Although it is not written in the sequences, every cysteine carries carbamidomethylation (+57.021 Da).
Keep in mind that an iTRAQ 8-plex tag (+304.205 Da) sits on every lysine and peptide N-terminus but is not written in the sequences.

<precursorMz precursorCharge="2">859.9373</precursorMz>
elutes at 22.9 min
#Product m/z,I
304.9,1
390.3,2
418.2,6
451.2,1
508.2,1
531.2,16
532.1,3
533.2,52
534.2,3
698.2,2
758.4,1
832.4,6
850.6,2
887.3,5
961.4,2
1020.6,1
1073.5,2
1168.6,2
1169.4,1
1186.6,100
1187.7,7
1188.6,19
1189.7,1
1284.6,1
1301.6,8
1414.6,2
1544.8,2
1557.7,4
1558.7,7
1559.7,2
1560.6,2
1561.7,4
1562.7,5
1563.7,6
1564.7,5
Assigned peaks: 390.3 is a1 | 531.2 is y4 | 532.1 is y4 isotope | 533.2 is b2 | 534.2 is b2 isotope | 758.4 is b4 | 832.4 is y6 | 887.3 is b5 | 1073.5 is b6 | 1186.6 is y9 | 1187.7 is y9 isotope | 1188.6 is b7 | 1189.7 is b7 isotope | 1544.8 is b10
Proposed peptide: LDPQEWDINER
Conf.: 99%
Other contenders: none
Mods: only the fixed ones; Molecular formula: C68[13C]7H115N20[15N]O25; Calculated monoisotopic mass: 1717.8578 Da; Mass error: +1.3 ppm; Bonds covered: 6 of 10; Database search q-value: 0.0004; Source protein: Branched-chain-amino-acid aminotransferase, mitochondrial (BAT1, P38891); Residues: 300-310; Observed mass: 1717.860 Da; Stretches of unproven order: L1-D2, P3-Q4, I8-E10

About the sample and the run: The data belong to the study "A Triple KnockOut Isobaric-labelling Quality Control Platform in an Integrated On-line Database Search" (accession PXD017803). Origin (species): Saccharomyces cerevisiae. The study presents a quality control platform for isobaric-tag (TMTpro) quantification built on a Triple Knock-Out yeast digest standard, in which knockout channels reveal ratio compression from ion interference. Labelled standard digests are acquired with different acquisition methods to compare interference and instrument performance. Digestion of the proteins employed trypsin. Precursors were fragmented using CID. Expect fragment mass errors of up to 0.5 m/z.